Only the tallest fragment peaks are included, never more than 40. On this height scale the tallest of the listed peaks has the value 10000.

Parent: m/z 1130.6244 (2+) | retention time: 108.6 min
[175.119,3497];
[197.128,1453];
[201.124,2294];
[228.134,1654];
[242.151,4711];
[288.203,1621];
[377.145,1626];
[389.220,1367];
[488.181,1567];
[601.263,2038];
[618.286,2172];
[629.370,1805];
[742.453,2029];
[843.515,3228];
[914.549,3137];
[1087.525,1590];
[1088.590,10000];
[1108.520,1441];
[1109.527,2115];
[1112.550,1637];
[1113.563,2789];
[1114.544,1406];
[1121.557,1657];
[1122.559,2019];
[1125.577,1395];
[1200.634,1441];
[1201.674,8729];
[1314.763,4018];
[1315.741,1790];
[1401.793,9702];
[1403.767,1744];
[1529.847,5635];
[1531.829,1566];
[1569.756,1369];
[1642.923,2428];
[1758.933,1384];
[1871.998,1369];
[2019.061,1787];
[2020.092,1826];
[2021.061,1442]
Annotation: 175.119 [y1]; 288.203 [y2]; 629.370 [y5]; 742.453 [y6]; 843.515 [y7]; 914.549 [y8]; 1088.590 [y9]; 1201.674 [y10]; 1314.763 [y11]; 1401.793 [y12]; 1529.847 [y13]; 1642.923 [y14]; 1871.998 [y16]; 2019.061 [y17]; 242.151 [b2]; 389.220 [b3]; 618.286 [b5]; 601.263 [b5-NH3]; 201.124 [int. SL]; 377.145 [int. FND]
Top candidate: IQFNDLQSLLC(pam)ATLQNVLR, fairly confident
Chemical formula: C99H166N28O30S; Theoretical neutral mass: 2259.2045 Da; Mass error: +13.1 ppm; Intensity explained: 69%

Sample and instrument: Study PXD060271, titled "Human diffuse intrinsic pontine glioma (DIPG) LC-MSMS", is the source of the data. Organism(s): Homo sapiens. Conditions of this sample: material: cells; extract: anti-Flag immunoprecipitation. Protease for the digest: trypsin. Fragmentation by HCD; spectra measured on Q Exactive HF.